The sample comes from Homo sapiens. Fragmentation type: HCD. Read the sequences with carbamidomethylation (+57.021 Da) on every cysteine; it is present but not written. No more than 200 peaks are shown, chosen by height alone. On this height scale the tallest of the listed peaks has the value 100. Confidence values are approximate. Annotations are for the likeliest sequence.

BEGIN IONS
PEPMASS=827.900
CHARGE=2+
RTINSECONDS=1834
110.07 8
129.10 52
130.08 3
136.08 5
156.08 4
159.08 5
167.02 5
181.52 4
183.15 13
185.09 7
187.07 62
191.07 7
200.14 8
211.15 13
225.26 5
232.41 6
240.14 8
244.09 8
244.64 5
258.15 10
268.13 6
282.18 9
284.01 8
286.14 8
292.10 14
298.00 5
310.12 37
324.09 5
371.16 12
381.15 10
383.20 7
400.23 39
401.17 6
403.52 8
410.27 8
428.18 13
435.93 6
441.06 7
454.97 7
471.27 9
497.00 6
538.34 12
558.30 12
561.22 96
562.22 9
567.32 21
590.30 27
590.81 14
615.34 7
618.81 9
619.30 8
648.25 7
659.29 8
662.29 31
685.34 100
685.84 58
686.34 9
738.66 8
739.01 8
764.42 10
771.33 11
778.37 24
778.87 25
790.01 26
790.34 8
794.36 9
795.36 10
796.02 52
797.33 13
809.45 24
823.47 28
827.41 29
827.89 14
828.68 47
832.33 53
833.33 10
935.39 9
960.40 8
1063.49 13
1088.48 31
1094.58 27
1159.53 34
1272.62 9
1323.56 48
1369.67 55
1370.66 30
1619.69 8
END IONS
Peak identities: y_2 at 191.07; y_6 at 561.22; y_7 at 648.25; y_9 at 832.33; y_10 at 960.40; y_11 at 1088.48; y_12 at 1159.53; y_13 at 1272.62; y_14 at 1369.67; y_14²⁺ at 685.34; b_2 at 187.07; b_3 at 286.14; b_4 at 383.20; b_6 at 567.32; b_8 at 823.47; b_11 at 1094.58; b_3-H2O at 268.13; a_2 at 159.08; a_3 at 258.15; int(PL-CO) at 183.15; int(PS) at 185.09; int(AK) at 200.14; int(PL) at 211.15; int(GEG) at 244.09; int(PLA) at 282.18; int(PSGE) at 371.16; int(PLAK) at 410.27; int(PSGEG) at 428.18; int(PLAKQ) at 538.34; y_6 13C at 562.22; y_14²⁺ 13C at 685.84; y_14²⁺ 13C2 at 686.34; y_9 13C at 833.33; y_14 13C at 1370.66
Proposed peptide: GEVPLAKQPSSPSGEGD
How sure: confident, 99%
Formula: C69H111N19O28; Explained intensity: 50%; Backbone bonds with an ion: 10 of 16; Source protein: Raftlin (RFTN1, Q14699); Species: Homo sapiens; Measured neutral mass: 1653.785 Da; Order taken from the database: G1-E2, P9-S10, P12-E15, G16-D17